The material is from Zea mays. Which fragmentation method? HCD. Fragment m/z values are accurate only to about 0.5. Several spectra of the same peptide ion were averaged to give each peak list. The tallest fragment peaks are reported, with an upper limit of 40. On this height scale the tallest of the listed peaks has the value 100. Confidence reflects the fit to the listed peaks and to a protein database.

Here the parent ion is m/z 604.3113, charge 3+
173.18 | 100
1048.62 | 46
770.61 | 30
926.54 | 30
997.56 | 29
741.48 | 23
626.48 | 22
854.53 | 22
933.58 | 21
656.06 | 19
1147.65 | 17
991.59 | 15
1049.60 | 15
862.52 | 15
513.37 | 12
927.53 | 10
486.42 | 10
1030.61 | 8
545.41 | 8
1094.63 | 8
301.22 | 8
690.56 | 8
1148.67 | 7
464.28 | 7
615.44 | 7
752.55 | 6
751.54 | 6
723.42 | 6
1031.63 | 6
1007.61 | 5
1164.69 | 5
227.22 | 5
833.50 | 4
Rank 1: SLASAAYVGHLDLSHNR - secure, 99%
Elemental formula: C78H123N25O25
Theoretical neutral mass: 1809.9122 Da
Share of listed intensity explained: 66%
Cleavages seen: 10 of 16
Stretches of unproven order: L2-A3, S4-A6, S14-R17
Ion assignments:
mz,ion
173.18,a2
513.37,y4
626.48,y5
656.06,y11(2+)
723.42,y6-H2O
741.48,y6
770.61,y14(2+)
854.53,y7
862.52,y16(2+)
991.59,y8
1030.61,y9-H2O
1048.62,y9
1049.60,y9 iso1
1147.65,y10
1148.67,y10 iso1